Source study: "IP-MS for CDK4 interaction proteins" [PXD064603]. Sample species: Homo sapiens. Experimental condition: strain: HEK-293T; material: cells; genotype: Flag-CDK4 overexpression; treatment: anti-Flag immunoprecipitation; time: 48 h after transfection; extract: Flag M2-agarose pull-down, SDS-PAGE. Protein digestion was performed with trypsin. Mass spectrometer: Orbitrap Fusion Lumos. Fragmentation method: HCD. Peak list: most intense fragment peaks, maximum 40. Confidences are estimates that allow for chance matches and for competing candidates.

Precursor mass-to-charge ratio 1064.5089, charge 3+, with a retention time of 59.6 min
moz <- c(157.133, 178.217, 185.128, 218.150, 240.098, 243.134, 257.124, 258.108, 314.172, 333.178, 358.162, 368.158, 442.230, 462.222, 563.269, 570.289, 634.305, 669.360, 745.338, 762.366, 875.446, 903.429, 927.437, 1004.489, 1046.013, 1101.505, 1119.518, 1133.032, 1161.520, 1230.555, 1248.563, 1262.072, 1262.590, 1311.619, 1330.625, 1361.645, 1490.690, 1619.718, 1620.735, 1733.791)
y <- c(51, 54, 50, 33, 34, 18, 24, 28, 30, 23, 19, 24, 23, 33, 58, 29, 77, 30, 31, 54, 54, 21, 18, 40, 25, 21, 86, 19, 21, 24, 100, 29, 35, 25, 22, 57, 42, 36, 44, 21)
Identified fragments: 218.15: y2 +AK, 333.18: y3 +D, 462.22: y4 +E, 563.27: y5 +T, 634.31: y6 +A, 762.37: y7 +Q, 875.45: y8 +L, 1004.49: y9 +E, 1119.52: y10 +D, 1248.56: y11 +E, 1361.65: y12 +L, 1490.69: y13 +E, 1619.72: y14 +E, 1133.03: y19++, 1262.07: y21++ +EE, 1311.62: y22++ +V, 185.13: b2 +AL, 314.17: b3 +E, 442.23: b4 +Q, 570.29: b5 +Q, 669.36: b6 +V, 927.44: b8 +EE, 745.34: y7-NH3, 1101.51: y10-H2O, 157.13: a2, 240.10: int(EQ-H2O), 243.13: int(LE), 257.12: int(QQ), 258.11: int(EQ), 358.16: int(VEE)
Best candidate: ALEQQVEEM[Oxidation]RTQLEELEDELQATEDAK
How sure: 0.90
Close rivals: none
Molecular formula: C131H215N35O55S
Calculated monoisotopic mass: 3190.4823 Da
Mass error: +7.1 ppm